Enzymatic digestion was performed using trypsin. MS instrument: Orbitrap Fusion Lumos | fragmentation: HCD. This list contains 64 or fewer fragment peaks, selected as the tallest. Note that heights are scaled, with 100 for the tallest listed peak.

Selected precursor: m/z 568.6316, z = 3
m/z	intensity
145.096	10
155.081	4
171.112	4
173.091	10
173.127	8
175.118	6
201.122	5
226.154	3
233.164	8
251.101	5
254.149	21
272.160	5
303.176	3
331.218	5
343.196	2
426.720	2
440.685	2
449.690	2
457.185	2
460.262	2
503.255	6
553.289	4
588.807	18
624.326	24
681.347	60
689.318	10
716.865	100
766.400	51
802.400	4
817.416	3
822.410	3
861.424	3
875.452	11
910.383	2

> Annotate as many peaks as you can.
716.865 [y13++] | 681.347 [y12++] | 766.400 [y14++] | 624.326 [y11++] | 254.149 [b3-H2O] | 588.807 [y10++] | 173.091 [b2] | 145.096 [a2] | 173.127 [internal TV-CO] | 175.118 [y1] | 331.218 [y2] | 272.160 [b3] | 201.122 [internal TV] | 553.289 [y9++] | 155.081 [b2-H2O] | 171.112 [internal VA] | 861.424 [y7-NH3] | 343.196 [b4] | 460.262 [y3]

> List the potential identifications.
ATVANAANLAAFEERR
How sure: very high